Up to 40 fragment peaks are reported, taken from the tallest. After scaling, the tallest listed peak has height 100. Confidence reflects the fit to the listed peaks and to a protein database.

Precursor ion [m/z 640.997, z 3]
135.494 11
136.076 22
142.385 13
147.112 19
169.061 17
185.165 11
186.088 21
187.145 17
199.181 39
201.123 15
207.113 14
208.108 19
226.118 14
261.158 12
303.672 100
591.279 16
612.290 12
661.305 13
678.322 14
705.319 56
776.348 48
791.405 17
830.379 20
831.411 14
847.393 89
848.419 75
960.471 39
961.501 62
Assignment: SSNKNFIGLLAANSNENK (confidence 99%)
Mods: none; Calculated mass: 1919.9701 Da; Measured neutral mass: 1919.969 Da; Residues the ladder does not order: S1-F6, S14-E16
Fragment assignments:
135.494 11 n/a
136.076 22 n/a
142.385 13 n/a
147.112 19 y_1
169.061 17 n/a
185.165 11 n/a
186.088 21 AN internal
187.145 17 n/a
199.181 39 n/a
201.123 15 n/a
207.113 14 n/a
208.108 19 n/a
226.118 14 n/a
261.158 12 y_2
303.672 100 n/a
591.279 16 y_5
612.290 12 n/a
661.305 13 b_6-NH3
678.322 14 b_6
705.319 56 y_6
776.348 48 y_7
791.405 17 b_7
830.379 20 y_8-NH3
831.411 14 b_8-NH3
847.393 89 y_8
848.419 75 b_8
960.471 39 y_9
961.501 62 b_9

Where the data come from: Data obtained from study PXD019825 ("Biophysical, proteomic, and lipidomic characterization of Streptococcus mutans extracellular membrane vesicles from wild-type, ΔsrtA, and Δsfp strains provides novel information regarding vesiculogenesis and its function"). Species sampled: Streptococcus mutans serotype C. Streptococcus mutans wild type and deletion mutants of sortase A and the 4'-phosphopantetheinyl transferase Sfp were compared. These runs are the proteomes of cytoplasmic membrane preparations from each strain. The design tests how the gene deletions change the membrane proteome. Conditions of this sample: material: cytoplasmic membrane; medium: Terleckyj defined medium; genotype: wild type. The proteins had been digested by trypsin. Measured on Q Exactive HF.